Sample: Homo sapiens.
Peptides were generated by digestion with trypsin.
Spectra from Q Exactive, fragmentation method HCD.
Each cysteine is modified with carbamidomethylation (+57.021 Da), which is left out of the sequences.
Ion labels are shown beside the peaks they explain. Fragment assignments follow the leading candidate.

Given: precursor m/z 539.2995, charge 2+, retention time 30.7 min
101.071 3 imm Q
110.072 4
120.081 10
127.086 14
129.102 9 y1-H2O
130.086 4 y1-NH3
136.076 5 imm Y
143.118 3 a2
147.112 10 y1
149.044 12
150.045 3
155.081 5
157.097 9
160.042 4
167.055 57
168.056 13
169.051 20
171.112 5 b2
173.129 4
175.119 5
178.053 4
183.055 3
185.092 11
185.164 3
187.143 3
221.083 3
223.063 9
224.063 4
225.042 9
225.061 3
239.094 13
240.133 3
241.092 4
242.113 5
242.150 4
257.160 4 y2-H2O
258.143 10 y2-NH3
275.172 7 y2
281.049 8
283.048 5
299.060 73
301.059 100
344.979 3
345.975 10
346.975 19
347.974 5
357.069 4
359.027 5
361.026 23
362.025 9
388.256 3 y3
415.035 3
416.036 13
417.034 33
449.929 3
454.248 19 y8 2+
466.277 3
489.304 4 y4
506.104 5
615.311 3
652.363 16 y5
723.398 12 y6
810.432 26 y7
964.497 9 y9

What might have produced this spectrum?
* LGPSAYTLQK | 99%

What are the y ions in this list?
y1, y2, y3, y4, y5, y6, y7, y8 and y9.